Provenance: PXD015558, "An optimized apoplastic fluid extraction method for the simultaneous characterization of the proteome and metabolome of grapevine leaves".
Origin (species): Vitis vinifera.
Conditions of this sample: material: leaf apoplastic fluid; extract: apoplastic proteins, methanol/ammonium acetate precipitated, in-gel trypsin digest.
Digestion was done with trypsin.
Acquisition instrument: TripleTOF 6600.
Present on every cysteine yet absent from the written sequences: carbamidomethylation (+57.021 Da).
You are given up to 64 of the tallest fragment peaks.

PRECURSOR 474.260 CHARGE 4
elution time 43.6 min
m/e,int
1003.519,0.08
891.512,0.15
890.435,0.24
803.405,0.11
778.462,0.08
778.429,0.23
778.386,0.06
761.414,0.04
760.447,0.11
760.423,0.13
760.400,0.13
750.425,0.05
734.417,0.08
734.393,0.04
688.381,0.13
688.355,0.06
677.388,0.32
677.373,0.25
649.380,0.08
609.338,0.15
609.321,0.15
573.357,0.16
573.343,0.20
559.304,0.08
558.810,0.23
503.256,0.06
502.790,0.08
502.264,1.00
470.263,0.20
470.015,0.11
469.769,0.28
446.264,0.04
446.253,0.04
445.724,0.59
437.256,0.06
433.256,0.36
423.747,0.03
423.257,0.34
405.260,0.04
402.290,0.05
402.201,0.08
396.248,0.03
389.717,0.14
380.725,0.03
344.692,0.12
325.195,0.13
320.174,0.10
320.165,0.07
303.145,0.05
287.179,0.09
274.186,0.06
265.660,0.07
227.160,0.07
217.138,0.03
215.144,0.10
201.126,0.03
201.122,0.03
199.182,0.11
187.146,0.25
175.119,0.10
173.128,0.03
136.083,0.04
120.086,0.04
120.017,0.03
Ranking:
1) YRLPFTLLSDDGNKVR [99%]
Modifications: none
Calculated monoisotopic mass: 1893.0108 Da
Neutral mass: 1893.011 Da
Residues whose order the peaks leave open: Y1-R2, G12-N13
Fragment assignments:
173.128	internal-LS-CO
175.119	y1
187.146	internal-TL-CO
201.126	internal-LS
215.144	internal-TL
217.138	b3++
265.660	b4++
274.186	y2
287.179	y5++
303.145	b2-NH3
320.174	b2
344.692	y6++
380.725	b6-H2O++
389.717	b6++
402.201	y7++
402.290	y3
405.260	a3
433.256	b3
437.256	b7-H2O++
445.724	y8++
446.253	b7++
469.769	parent-H2O++++
470.015	parent-NH3++++
470.263	parent-NH3++++ isotope
502.264	y9++
502.790	b8++
558.810	y10++
559.304	y10++ isotope
573.343	y5
609.321	y11++
649.380	a5
677.373	b5
688.381	y6
750.425	a6
760.423	b6-H2O
761.414	b6-NH3
778.429	b6
803.405	y7
890.435	y8
891.512	b7
1003.519	y9